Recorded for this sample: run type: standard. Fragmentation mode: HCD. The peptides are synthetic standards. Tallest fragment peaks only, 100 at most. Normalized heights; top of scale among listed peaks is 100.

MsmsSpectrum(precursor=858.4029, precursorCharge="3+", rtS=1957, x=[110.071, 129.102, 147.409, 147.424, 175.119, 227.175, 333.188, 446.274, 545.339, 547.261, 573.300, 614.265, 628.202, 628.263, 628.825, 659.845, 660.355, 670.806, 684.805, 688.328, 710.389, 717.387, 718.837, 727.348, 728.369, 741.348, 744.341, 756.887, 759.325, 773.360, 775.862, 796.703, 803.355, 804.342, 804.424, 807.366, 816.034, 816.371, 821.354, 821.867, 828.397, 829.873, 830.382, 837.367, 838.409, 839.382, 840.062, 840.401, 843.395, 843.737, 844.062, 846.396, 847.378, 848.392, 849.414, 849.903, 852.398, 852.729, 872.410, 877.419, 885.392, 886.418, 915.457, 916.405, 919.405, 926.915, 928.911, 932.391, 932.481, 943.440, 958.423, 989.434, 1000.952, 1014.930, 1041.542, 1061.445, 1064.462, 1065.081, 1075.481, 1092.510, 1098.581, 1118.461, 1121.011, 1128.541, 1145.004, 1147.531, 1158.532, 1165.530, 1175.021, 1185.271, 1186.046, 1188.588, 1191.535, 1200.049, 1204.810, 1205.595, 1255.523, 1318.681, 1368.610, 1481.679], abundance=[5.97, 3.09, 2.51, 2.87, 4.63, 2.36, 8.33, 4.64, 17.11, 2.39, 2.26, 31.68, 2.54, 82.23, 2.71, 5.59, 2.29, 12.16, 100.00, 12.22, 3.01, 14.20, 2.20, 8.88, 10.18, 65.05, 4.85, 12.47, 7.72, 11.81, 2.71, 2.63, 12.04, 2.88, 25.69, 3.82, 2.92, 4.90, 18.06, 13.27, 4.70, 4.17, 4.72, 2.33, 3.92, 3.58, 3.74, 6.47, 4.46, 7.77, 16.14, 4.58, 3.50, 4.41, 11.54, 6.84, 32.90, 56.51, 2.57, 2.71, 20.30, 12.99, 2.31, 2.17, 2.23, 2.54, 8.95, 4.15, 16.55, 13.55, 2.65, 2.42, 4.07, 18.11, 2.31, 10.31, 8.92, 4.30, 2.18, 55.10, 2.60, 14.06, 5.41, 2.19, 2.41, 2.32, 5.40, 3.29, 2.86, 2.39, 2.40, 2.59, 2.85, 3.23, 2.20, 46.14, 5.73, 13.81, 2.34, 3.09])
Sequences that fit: {"TRSVEDDEEGHLIC(+57.02)QSGDVLSAR": "99%"}
Calculated mass: 2572.1824 Da; Mass error: +1.8 ppm; Explained intensity: 73%; Bond coverage: 17 of 22; Residues whose order the peaks leave open: T1-R2, S3-E5, G17-D18, S21-A22
Fragment assignments:
| m/z | ion |
|---|---|
| 175.119 | y1+ |
| 333.188 | y3+ |
| 446.274 | y4+ |
| 545.339 | y5+ |
| 717.387 | y7+ |
| 804.424 | y8+ |
| 932.481 | y9+ |
| 1092.510 | y10+ |
| 1205.595 | y11+ |
| 1318.681 | y12+ |
| 659.845 | y12++ |
| 728.369 | y13++ |
| 756.887 | y14++ |
| 943.440 | y17++ |
| 1000.952 | y18++ |
| 1158.532 | y21++ |
| 573.300 | b5+ |
| 688.328 | b6+ |
| 803.355 | b7+ |
| 932.391 | b8+ |
| 1061.445 | b9+ |
| 1118.461 | b10+ |
| 1255.523 | b11+ |
| 628.263 | b11++ |
| 1368.610 | b12+ |
| 684.805 | b12++ |
| 1481.679 | b13+ |
| 741.348 | b13++ |
| 821.354 | b14++ |
| 885.392 | b15++ |
| 928.911 | b16++ |
| 1014.930 | b18++ |
| 1064.462 | b19++ |
| 1121.011 | b20++ |
| 1200.049 | b22++ |
| 915.457 | y9-NH3+ |
| 1075.481 | y10-NH3+ |
| 877.419 | y16-NH3++ |
| 1191.535 | b22-NH3++ |
| 852.398 | p-H2O+++ |
| 852.729 | p-NH3+++ |
| 227.175 | internal LI |
| 110.071 | imm. H |